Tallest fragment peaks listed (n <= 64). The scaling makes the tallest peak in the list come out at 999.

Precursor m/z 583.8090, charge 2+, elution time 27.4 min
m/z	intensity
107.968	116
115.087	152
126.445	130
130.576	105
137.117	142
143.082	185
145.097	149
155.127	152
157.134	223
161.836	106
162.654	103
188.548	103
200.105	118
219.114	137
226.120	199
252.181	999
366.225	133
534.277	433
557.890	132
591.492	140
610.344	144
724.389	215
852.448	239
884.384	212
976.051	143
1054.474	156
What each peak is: 155.127: y1 | 252.181: y2 | 366.225: y3 | 610.344: y5 | 724.389: y6 | 852.448: y7 | 143.082: b2 | 137.117: y1-H2O | 226.120: b3-H2O | 115.087: a2 | 200.105: int(AQ)
Putative peptide: AATAQNIMNPK[Label:13C(6)15N(2)] (99%)
Elemental formula: C42[13C]6H83N13[15N]2O16S; Calculated monoisotopic mass: 1165.6005 Da; Backbone bonds with an ion: 7 of 10; From protein: Ankyrin repeat and SAM domain-containing protein 4B (ANKS4B, Q8N8V4); Protein positions: 120-130

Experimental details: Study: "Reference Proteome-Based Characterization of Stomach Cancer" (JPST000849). Organism(s): Homo sapiens. Sample conditions: strain: MKN-74; material: cells; health: stomach cancer; fraction: fraction 7. Proteolytic enzyme: trypsin. The instrument in this experiment was Q Exactive; ions were fragmented by HCD.